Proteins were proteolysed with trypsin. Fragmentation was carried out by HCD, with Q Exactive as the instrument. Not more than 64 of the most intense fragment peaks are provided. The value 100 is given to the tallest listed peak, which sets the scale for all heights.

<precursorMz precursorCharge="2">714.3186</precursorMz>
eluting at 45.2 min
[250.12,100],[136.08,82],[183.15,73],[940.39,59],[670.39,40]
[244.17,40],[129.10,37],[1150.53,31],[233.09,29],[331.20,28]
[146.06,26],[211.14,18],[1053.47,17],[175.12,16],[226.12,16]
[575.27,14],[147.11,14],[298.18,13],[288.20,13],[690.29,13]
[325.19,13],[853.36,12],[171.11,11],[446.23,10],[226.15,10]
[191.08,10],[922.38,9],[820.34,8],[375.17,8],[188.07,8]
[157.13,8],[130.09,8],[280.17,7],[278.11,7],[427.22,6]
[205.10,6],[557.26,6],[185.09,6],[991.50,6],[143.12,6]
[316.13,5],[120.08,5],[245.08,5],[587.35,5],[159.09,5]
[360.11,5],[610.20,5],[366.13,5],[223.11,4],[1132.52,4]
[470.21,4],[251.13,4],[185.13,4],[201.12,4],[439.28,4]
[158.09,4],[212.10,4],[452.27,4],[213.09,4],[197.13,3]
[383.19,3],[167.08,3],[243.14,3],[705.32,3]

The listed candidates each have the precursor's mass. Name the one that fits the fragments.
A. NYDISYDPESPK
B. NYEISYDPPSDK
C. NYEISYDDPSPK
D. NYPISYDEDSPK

Best fit: D
For the b and y ions, the match counts are 5 for A, 4 for B, 5 for C and 11 for D.

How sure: confident, 99%
Assigned peaks:
147.11 y1
244.17 y2
331.20 y3
446.23 y4
575.27 y5
690.29 y6
940.39 y8
1053.47 y9
1150.53 y10
278.11 b2
375.17 b3
129.10 y1-H2O
130.09 y1-NH3
226.15 y2-H2O
557.26 y5-H2O
922.38 y8-H2O
1132.52 y10-H2O
250.12 a2
705.32 prec-H2O²⁺
167.08 int(SP-H2O)
183.15 int(PI-CO)
185.09 int(SP)
201.12 int(IS)
211.14 int(PI)
245.08 int(DE)
280.17 int(PIS-H2O)
298.18 int(PIS)
360.11 int(DED)
366.13 int(SYD)
136.08 Imm-Y